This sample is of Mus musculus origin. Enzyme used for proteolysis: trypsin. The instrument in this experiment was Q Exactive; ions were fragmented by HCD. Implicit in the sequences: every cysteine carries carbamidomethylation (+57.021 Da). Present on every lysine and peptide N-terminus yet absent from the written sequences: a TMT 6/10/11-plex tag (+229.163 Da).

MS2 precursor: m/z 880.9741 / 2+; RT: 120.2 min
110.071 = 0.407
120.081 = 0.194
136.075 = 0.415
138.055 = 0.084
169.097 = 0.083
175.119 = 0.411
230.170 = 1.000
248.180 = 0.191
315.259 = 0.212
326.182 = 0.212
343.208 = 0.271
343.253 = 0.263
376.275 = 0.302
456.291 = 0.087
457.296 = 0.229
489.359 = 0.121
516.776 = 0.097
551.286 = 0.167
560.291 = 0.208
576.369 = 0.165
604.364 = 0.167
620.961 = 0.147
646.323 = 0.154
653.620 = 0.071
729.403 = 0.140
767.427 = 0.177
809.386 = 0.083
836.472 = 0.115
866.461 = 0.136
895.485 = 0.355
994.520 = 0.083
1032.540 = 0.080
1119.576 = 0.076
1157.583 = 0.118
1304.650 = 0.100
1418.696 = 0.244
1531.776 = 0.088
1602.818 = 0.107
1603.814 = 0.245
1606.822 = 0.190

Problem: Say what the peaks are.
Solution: y1 at 175.119, y3 at 343.208, y4 at 456.291, y6 at 729.403, y7 at 866.461, y8 at 994.520, y9 at 1157.583, y10 at 1304.650, y11 at 1418.696, b1 at 343.253, b2 at 457.296, b3 at 604.364, b4 at 767.427, b5 at 895.485, b6 at 1032.540, b6 2+ at 516.776, b7 at 1119.576, b7 2+ at 560.291, y3-NH3 at 326.182, b7-H2O 2+ at 551.286, a1 at 315.259, a3 at 576.369, int(PA) at 169.097, immonium H at 110.071, immonium F at 120.081, immonium Y at 136.075, whole tag at 230.170

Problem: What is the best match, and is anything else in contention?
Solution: LNFYQHSWLPAR (99%)

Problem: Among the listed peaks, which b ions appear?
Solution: b1, b2, b3, b4, b5, b6 and b7.

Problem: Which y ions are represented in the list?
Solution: y1, y3, y4, y6, y7, y8, y9, y10 and y11.